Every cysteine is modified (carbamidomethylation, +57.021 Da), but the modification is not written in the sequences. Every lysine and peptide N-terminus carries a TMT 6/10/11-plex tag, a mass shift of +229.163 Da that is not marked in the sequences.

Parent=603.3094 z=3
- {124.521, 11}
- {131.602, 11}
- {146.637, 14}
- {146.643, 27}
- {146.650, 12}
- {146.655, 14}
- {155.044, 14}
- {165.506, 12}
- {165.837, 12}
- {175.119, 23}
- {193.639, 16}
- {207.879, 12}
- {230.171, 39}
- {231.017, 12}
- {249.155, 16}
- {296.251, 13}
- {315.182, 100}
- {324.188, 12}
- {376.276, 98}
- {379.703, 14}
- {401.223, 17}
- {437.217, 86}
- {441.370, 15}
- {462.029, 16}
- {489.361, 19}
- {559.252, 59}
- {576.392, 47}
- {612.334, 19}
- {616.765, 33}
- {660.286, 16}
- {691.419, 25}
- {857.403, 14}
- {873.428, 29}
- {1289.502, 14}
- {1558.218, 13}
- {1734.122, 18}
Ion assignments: y1 +K (376.28) | y2 +L (489.36) | y3 +S (576.39) | y4 +D (691.42) | b1^2 +R (193.64) | b3^2 +QD (315.18) | b4^2 +E (379.70) | b5 +D (873.43) | b5^2 (437.22) | b7^2 +ED (559.25) | b8^2 +D (616.77) | b9^2 +S (660.29) | b2-17^2 (249.16) | b3-17 (612.33) | whole tag (230.17)
Potential peptides:
1) RQDEDEDDSLK: near certain, 99%
Formula: C68[13C]8H124N18[15N]2O30 | Calculated monoisotopic mass: 1806.9001 Da | Precursor mass error: +3.4 ppm | Share of listed intensity explained: 67% | Bonds covered: 8 of 10 | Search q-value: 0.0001 | From protein: FRY like transcription coactivator (Fryl, F8VQ05) | Protein's organism: Mus musculus | Stretches of unproven order: Q2-D3, E6-D7

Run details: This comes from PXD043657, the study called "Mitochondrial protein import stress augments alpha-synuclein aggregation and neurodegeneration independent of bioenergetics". Sample origin: Mus musculus. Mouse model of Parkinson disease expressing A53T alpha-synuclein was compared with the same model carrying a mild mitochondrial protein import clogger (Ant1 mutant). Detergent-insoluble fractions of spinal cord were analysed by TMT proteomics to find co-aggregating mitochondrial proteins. Sample details: material: spinal cord, Triton X-100 insoluble fraction; extract: 0.5% Triton X-100 insoluble fraction. Protease used: trypsin. The instrument was Orbitrap Fusion Lumos.